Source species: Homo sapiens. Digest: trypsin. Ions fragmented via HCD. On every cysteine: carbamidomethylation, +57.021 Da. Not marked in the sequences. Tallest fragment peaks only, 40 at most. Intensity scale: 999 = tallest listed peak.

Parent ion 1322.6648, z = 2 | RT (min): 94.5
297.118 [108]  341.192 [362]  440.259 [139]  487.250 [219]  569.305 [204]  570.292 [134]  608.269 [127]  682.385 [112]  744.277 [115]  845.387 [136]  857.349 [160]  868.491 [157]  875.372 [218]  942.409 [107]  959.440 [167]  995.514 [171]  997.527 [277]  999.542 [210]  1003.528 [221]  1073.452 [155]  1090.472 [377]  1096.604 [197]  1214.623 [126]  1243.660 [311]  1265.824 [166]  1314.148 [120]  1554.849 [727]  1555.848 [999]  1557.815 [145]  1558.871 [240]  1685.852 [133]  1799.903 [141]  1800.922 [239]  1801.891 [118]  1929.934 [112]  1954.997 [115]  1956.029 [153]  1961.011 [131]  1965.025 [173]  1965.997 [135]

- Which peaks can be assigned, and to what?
  1555.848 is y14+ M+1, 1554.849 is y14+, 1090.472 is b10+, 341.192 is y3+, 1243.660 is y11+, 997.527 is y9+, 487.250 is b5+, 569.305 is y5+, 1096.604 is y10+, 959.440 is b9+, 868.491 is y8+, 1073.452 is b10-NH3+, 440.259 is y4+, 845.387 is b8+, 570.292 is b6-H2O+, 1314.148 is prec-NH3++, 682.385 is y6+, 942.409 is b9-NH3+

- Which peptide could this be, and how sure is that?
  ATSNLTQENMPTLFVESVLEVHGK
Reliability: 99%

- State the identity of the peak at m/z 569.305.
  m/z 569.305 is assigned as y5+, that is, the last 5 residues (EVHGK), charge 1+.

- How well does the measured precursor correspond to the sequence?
  Since the calculated m/z is 1322.6680, the error works out to -2.4 ppm.

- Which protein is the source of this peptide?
  Cullin-2 (CUL2, Q13617), residues 326 to 349.

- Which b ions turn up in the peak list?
  b5, b8, b9 and b10.